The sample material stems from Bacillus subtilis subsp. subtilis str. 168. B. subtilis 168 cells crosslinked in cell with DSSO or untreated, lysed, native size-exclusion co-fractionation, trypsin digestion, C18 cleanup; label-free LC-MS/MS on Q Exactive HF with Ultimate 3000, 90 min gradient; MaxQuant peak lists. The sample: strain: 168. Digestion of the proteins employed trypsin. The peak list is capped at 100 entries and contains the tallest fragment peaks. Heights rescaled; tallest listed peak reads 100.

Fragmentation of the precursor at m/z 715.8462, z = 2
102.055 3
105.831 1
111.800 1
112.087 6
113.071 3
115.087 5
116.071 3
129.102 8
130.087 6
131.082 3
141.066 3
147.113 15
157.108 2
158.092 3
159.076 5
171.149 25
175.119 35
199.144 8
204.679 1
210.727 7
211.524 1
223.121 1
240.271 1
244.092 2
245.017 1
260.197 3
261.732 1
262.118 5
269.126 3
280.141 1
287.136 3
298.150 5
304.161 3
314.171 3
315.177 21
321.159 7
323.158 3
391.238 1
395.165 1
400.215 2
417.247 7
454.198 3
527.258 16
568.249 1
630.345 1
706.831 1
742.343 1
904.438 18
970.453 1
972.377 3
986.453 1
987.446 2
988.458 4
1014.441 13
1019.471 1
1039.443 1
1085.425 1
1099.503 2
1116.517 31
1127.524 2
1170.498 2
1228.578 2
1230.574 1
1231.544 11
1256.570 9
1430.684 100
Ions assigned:
175.119  y1 +R
304.161  y2 +E
417.247  y3 +I
904.438  y7
1019.471  y8 +D
1116.517  y9 +P
159.076  b2 +GT
315.177  b3 +R
527.258  b5 +PD
742.343  b7 +TN
1014.441  b9 +E[Methyl]E
1127.524  b10 +I
1256.570  b11 +E
157.108  y1-H2O
158.092  y1-NH3
287.136  y2-NH3
400.215  y3-NH3
141.066  b2-H2O
298.150  b3-NH3
131.082  a2
986.453  a9
1228.578  a11
1430.684  precursor
102.055  imm E
112.087  imm R-NH3
Possible identities:
1. GTRPDTNE[Methyl]EIER - 0.45
2. GTRPDTNEE[Methyl]IER - 0.45
The fragments leave the site open.
Protein: Elongation factor G (fusA, P80868); Protein's organism: Bacillus subtilis